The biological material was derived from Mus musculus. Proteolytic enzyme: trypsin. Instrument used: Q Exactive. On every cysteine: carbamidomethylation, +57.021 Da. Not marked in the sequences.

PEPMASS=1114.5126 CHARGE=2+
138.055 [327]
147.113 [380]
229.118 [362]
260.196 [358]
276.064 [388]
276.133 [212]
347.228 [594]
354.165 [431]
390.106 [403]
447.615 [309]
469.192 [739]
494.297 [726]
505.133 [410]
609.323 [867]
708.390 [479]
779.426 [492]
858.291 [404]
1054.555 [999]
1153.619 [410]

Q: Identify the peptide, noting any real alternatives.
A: QEIDCNDEAVFQAVDFSLK (very high, 99%)

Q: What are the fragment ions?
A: 147.113 [y1], 229.118 [internal-ID], 260.196 [y2], 276.064 [internal-DC], 276.133 [internal-FQ], 347.228 [y3], 354.165 [b3-NH3], 390.106 [internal-DCN], 469.192 [b4-NH3], 494.297 [y4], 505.133 [internal-DCND], 609.323 [y5], 708.390 [y6], 779.426 [y7], 858.291 [b7-NH3], 1054.555 [y9], 1153.619 [y10]